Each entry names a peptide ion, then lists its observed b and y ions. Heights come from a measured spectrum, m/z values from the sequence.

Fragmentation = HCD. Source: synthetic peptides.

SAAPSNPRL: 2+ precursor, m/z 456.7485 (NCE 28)
Mz=159.076 rel=49.0 ann=b2
Mz=230.114 rel=16.0 ann=b3
Mz=342.195 rel=100.0 ann=y6^2
Mz=377.714 rel=26.0 ann=y7^2
Mz=385.256 rel=9.0 ann=y3
Mz=499.299 rel=8.0 ann=y4
Mz=586.331 rel=24.0 ann=y5
Mz=683.383 rel=97.0 ann=y6
Mz=754.421 rel=20.0 ann=y7

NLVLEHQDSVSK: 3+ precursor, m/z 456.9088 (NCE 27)
Mz=147.113 rel=6.0 ann=y1
Mz=228.134 rel=17.0 ann=b2
Mz=234.145 rel=11.0 ann=y2
Mz=327.203 rel=7.0 ann=b3
Mz=333.213 rel=2.0 ann=y3
Mz=400.698 rel=25.0 ann=y7^2
Mz=420.245 rel=6.0 ann=y4
Mz=465.220 rel=20.0 ann=y8^2
Mz=521.762 rel=73.0 ann=y9^2
Mz=535.272 rel=7.0 ann=y5
Mz=571.296 rel=100.0 ann=y10^2
Mz=627.838 rel=9.0 ann=y11^2
Mz=663.331 rel=9.0 ann=y6
Mz=800.390 rel=9.0 ann=y7
Mz=929.432 rel=8.0 ann=y8
Mz=1042.516 rel=1.0 ann=y9

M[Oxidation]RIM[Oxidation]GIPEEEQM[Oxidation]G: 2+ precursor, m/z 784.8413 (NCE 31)
Mz=223.075 rel=33.0 ann=y2
Mz=304.144 rel=3.0 ann=b2
Mz=351.133 rel=12.0 ann=y3
Mz=417.228 rel=2.0 ann=b3
Mz=480.176 rel=2.0 ann=y4
Mz=564.263 rel=4.0 ann=b4
Mz=609.218 rel=4.0 ann=y5
Mz=609.778 rel=4.0 ann=b10^2
Mz=621.285 rel=4.0 ann=b5
Mz=673.808 rel=3.0 ann=b11^2
Mz=734.369 rel=100.0 ann=b6
Mz=747.325 rel=3.0 ann=b12^2
Mz=835.314 rel=51.0 ann=y7
Mz=960.464 rel=8.0 ann=b8
Mz=1089.507 rel=13.0 ann=b9
Mz=1218.549 rel=18.0 ann=b10
Mz=1346.608 rel=10.0 ann=b11

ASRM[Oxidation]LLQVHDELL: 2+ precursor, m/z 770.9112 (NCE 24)
Mz=526.787 rel=16.7 ann=b9^2
Mz=584.301 rel=25.0 ann=b10^2
Mz=626.314 rel=20.8 ann=y5
Mz=648.822 rel=83.3 ann=b11^2
Mz=688.381 rel=8.3 ann=b6
Mz=691.877 rel=8.3 ann=y11^2
Mz=705.364 rel=100.0 ann=b12^2
Mz=725.383 rel=8.3 ann=y6
Mz=816.440 rel=12.5 ann=b7
Mz=853.441 rel=4.2 ann=y7
Mz=915.508 rel=20.8 ann=b8
Mz=1052.567 rel=4.2 ann=b9

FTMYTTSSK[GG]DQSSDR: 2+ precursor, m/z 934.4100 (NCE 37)
Mz=175.119 rel=69.0 ann=y1
Mz=249.123 rel=55.0 ann=b2
Mz=290.146 rel=5.0 ann=y2
Mz=377.178 rel=13.0 ann=y3
Mz=380.164 rel=7.0 ann=b3
Mz=464.210 rel=28.0 ann=y4
Mz=592.269 rel=100.0 ann=y5
Mz=707.295 rel=47.0 ann=y6
Mz=949.433 rel=32.0 ann=y7
Mz=1036.465 rel=48.0 ann=y8
Mz=1123.497 rel=82.0 ann=y9
Mz=1224.545 rel=98.0 ann=y10
Mz=1325.593 rel=94.0 ann=y11
Mz=1488.656 rel=38.0 ann=y12
Mz=1619.697 rel=12.0 ann=y13

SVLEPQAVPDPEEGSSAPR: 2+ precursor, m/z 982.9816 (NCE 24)
Mz=187.108 rel=6.0 ann=b2
Mz=272.172 rel=4.0 ann=y2
Mz=300.192 rel=12.0 ann=b3
Mz=343.209 rel=1.0 ann=y3
Mz=429.234 rel=13.0 ann=b4
Mz=430.241 rel=4.0 ann=y4
Mz=574.294 rel=3.0 ann=y6
Mz=654.346 rel=3.0 ann=b6
Mz=703.337 rel=2.0 ann=y7
Mz=725.383 rel=11.0 ann=b7
Mz=768.868 rel=88.0 ann=y15^2
Mz=824.451 rel=32.0 ann=b8
Mz=833.389 rel=5.0 ann=y16^2
Mz=889.931 rel=2.0 ann=y17^2
Mz=929.432 rel=23.0 ann=y9
Mz=1036.531 rel=1.0 ann=b10
Mz=1044.459 rel=2.0 ann=y10
Mz=1141.512 rel=100.0 ann=y11
Mz=1240.580 rel=12.0 ann=y12
Mz=1311.618 rel=6.0 ann=y13
Mz=1439.676 rel=1.0 ann=y14
Mz=1536.729 rel=19.0 ann=y15

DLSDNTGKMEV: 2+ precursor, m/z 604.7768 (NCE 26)
Mz=118.086 rel=25.0 ann=y1
Mz=229.118 rel=93.0 ann=b2
Mz=247.129 rel=5.0 ann=y2
Mz=316.150 rel=14.0 ann=b3
Mz=481.716 rel=15.0 ann=b9^2
Mz=490.721 rel=5.0 ann=y9^2
Mz=506.264 rel=6.0 ann=y4
Mz=546.237 rel=5.0 ann=b10^2
Mz=563.286 rel=33.0 ann=y5
Mz=664.333 rel=22.0 ann=y6
Mz=778.376 rel=31.0 ann=y7
Mz=893.403 rel=29.0 ann=y8
Mz=962.425 rel=40.0 ann=b9
Mz=980.435 rel=100.0 ann=y9
Mz=1091.467 rel=28.0 ann=b10

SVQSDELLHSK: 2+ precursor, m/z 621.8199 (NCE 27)
Mz=147.113 rel=7.0 ann=y1
Mz=187.108 rel=35.0 ann=b2
Mz=234.145 rel=21.0 ann=y2
Mz=315.166 rel=19.0 ann=b3
Mz=371.204 rel=24.0 ann=y3
Mz=484.288 rel=15.0 ann=y4
Mz=517.225 rel=5.0 ann=b5
Mz=528.770 rel=57.0 ann=y9^2
Mz=578.304 rel=6.0 ann=y10^2
Mz=597.372 rel=11.0 ann=y5
Mz=726.414 rel=11.0 ann=y6
Mz=841.441 rel=20.0 ann=y7
Mz=928.473 rel=100.0 ann=y8
Mz=1009.495 rel=8.0 ann=b9
Mz=1056.532 rel=78.0 ann=y9
Mz=1096.527 rel=6.0 ann=b10

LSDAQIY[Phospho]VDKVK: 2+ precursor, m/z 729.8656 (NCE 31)
Mz=147.113 rel=21.0 ann=y1
Mz=201.123 rel=16.0 ann=b2
Mz=246.181 rel=14.0 ann=y2
Mz=316.150 rel=45.0 ann=b3
Mz=374.276 rel=25.0 ann=y3
Mz=387.187 rel=21.0 ann=b4
Mz=472.746 rel=5.0 ann=y7^2
Mz=489.303 rel=15.0 ann=y4
Mz=515.246 rel=25.0 ann=b5
Mz=536.776 rel=8.0 ann=y8^2
Mz=572.294 rel=28.0 ann=y9^2
Mz=588.372 rel=19.0 ann=y5
Mz=628.330 rel=8.0 ann=b6
Mz=629.808 rel=27.0 ann=y10^2
Mz=673.324 rel=43.0 ann=y11^2
Mz=831.401 rel=100.0 ann=y6
Mz=871.360 rel=5.0 ann=b7
Mz=944.485 rel=92.0 ann=y7
Mz=970.428 rel=3.0 ann=b8
Mz=1072.544 rel=13.0 ann=y8
Mz=1085.455 rel=5.0 ann=b9
Mz=1143.581 rel=19.0 ann=y9
Mz=1258.608 rel=17.0 ann=y10
Mz=1312.618 rel=4.0 ann=b11
Mz=1345.640 rel=9.0 ann=y11

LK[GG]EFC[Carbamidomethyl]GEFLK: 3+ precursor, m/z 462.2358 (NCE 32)
Mz=147.113 rel=30.0 ann=y1
Mz=243.140 rel=5.0 ann=b3^2
Mz=260.197 rel=26.0 ann=y2
Mz=316.674 rel=3.0 ann=b4^2
Mz=356.229 rel=12.0 ann=b2
Mz=377.184 rel=5.0 ann=y6^2
Mz=407.265 rel=32.0 ann=y3
Mz=450.718 rel=2.0 ann=y7^2
Mz=485.272 rel=29.0 ann=b3
Mz=536.308 rel=12.0 ann=y4
Mz=593.329 rel=100.0 ann=y5
Mz=632.340 rel=18.0 ann=b4
Mz=636.308 rel=3.0 ann=y9^2
Mz=753.360 rel=33.0 ann=y6
Mz=792.371 rel=2.0 ann=b5
Mz=849.392 rel=3.0 ann=b6
Mz=900.428 rel=10.0 ann=y7
Mz=978.435 rel=2.0 ann=b7
Mz=1029.471 rel=9.0 ann=y8

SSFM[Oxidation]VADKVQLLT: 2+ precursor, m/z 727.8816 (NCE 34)
Mz=120.066 rel=19.6 ann=y1
Mz=175.071 rel=18.6 ann=b2
Mz=233.150 rel=59.8 ann=y2
Mz=322.140 rel=73.2 ann=b3
Mz=346.234 rel=3.1 ann=y3
Mz=441.705 rel=20.6 ann=b8^2
Mz=469.175 rel=100.0 ann=b4
Mz=474.292 rel=6.2 ann=y4
Mz=491.239 rel=11.3 ann=b9^2
Mz=555.268 rel=19.6 ann=b10^2
Mz=567.315 rel=9.3 ann=y10^2
Mz=568.244 rel=40.2 ann=b5
Mz=611.810 rel=6.2 ann=b11^2
Mz=639.281 rel=20.6 ann=b6
Mz=701.456 rel=4.1 ann=y6
Mz=754.308 rel=21.7 ann=b7
Mz=816.483 rel=6.2 ann=y7
Mz=882.403 rel=23.7 ann=b8
Mz=887.520 rel=15.5 ann=y8
Mz=981.471 rel=47.4 ann=b9
Mz=986.588 rel=9.3 ann=y9
Mz=1109.530 rel=51.6 ann=b10
Mz=1133.623 rel=3.1 ann=y10
Mz=1222.614 rel=17.5 ann=b11

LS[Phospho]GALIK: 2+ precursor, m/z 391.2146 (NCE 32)
Mz=147.113 rel=79.0 ann=y1
Mz=260.197 rel=100.0 ann=y2
Mz=281.090 rel=5.0 ann=b2
Mz=338.111 rel=2.0 ann=b3
Mz=373.281 rel=35.0 ann=y3
Mz=409.148 rel=21.0 ann=b4
Mz=444.318 rel=16.0 ann=y4
Mz=501.340 rel=24.0 ann=y5
Mz=522.232 rel=2.0 ann=b5
Mz=668.338 rel=13.0 ann=y6